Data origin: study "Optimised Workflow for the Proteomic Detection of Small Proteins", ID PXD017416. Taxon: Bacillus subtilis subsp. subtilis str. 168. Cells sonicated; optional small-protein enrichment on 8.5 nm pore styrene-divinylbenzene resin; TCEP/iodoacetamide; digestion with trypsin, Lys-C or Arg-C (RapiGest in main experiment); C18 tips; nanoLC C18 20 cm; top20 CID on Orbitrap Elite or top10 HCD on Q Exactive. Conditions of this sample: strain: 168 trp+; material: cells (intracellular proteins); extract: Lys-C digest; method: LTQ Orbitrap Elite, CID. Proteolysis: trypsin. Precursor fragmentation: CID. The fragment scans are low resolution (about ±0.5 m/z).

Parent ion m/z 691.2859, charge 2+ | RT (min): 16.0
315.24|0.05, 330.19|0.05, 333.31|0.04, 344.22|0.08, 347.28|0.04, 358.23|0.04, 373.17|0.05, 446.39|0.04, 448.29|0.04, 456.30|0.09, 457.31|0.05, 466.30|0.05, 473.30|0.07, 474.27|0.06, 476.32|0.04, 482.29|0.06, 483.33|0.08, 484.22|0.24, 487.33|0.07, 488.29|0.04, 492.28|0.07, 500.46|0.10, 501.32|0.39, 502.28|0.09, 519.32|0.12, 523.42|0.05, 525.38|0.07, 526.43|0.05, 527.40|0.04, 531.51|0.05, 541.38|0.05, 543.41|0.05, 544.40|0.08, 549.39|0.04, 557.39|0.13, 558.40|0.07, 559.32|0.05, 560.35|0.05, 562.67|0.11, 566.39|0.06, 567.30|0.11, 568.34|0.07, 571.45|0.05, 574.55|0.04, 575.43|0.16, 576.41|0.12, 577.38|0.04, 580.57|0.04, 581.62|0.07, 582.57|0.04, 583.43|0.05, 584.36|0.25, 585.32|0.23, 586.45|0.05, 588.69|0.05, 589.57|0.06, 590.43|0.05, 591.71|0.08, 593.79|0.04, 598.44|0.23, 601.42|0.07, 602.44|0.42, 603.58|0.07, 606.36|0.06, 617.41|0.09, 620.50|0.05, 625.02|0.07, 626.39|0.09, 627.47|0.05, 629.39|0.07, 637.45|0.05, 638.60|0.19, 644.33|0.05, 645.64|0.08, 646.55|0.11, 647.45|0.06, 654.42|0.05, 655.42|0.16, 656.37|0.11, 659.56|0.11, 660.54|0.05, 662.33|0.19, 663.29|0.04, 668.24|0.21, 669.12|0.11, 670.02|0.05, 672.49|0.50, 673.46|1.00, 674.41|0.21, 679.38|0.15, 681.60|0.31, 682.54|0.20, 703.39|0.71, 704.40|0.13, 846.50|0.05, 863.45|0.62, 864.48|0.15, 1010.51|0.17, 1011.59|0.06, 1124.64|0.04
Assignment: GEANFC[Carbamidomethyl]PNC[Carbamidomethyl]GQK - 99%
Theoretical neutral mass: 1380.5551 Da
Matched intensity: 27%
Cleavages seen: 6 of 11
From protein: Uncharacterized protein YdjI (ydjI, O34789)
Residues: 310-321
Peptide ends: one end was not made by the enzyme
Interpreted peaks:
492.28	y4
606.36	y5
703.39	y6
863.45	y7
1010.51	y8
598.44	y10(2+)
519.32	b5
679.38	b6
315.24	y3-NH3
501.32	b5-H2O
662.33	b6-NH3
344.22	a4
663.29	b6-NH3 13C
704.40	y6 13C
864.48	y7 13C
1011.59	y8 13C